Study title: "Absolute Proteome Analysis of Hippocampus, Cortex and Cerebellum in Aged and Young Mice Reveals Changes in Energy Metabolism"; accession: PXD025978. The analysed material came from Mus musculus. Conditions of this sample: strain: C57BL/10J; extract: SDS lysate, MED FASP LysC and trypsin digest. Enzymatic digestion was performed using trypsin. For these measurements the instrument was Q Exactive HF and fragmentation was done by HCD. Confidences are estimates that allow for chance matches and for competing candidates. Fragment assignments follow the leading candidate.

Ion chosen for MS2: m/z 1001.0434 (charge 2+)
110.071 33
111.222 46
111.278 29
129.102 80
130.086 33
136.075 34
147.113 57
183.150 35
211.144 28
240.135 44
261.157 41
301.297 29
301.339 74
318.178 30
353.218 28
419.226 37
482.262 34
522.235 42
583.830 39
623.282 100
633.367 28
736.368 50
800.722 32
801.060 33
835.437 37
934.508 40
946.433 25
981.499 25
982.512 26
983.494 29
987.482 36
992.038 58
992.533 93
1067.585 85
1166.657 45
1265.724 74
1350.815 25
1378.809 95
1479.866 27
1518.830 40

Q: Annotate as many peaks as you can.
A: 147.11 [y1 +K] | 261.16 [y2 +N] | 318.18 [y3 +G] | 419.23 [y4 +T] | 522.24 [y5 +C] | 623.28 [y6 +T] | 736.37 [y7 +I] | 835.44 [y8 +V] | 934.51 [y9 +V] | 1067.59 [b9] | 1166.66 [b10 +V] | 583.83 [b10^2] | 1265.72 [b11 +V] | 633.37 [b11^2] | 1378.81 [b12 +I] | 1479.87 [b13 +T] | 129.10 [y1-18] | 130.09 [y1-17] | 1350.82 [a12] | 992.04 [p-18^2] | 992.53 [p-17^2]

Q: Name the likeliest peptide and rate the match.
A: LNEVIRQVDVVITCTGNK, probability 0.99